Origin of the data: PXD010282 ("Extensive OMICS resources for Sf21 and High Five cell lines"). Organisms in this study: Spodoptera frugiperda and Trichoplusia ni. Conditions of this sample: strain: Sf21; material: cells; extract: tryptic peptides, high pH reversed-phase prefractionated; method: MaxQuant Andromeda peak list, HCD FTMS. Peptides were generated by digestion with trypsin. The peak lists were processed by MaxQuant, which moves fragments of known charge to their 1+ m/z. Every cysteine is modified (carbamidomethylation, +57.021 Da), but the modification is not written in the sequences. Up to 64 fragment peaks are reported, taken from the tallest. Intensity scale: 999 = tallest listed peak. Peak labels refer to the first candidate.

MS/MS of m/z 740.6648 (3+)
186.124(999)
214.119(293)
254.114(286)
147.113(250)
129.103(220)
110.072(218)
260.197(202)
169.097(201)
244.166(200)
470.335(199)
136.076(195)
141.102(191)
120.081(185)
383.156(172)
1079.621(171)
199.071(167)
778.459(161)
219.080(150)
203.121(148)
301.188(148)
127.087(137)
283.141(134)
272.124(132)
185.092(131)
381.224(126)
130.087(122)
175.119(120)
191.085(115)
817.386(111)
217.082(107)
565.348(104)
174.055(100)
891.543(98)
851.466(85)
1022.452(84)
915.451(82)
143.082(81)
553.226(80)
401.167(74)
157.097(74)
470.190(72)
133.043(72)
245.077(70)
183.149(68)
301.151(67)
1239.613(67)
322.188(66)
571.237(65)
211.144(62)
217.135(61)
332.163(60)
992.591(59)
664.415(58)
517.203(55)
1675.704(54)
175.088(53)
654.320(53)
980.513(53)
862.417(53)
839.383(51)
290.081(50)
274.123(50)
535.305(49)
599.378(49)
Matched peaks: 147.11 (y1) | 260.20 (y2) | 470.34 (y4) | 599.38 (y5) | 851.47 (y7) | 980.51 (y8) | 1239.61 (y10) | 1675.70 (y13) | 214.12 (b2) | 301.15 (b3) | 129.10 (y1-H2O) | 130.09 (y1-NH3) | 283.14 (b3-H2O) | 186.12 (a2) | 332.16 (int SML) | 110.07 (immonium H) | 133.04 (immonium C(cam))
Shortlist: {"NVSMLCEM[Oxidation]MQEHDEPILK": "likely", "NVSMLCEMM[Oxidation]QEHDEPILK": "long shot", "NVSM[Oxidation]LCEMMQEHDEPILK": "long shot"}
Positional isomers that this scan does not fully resolve.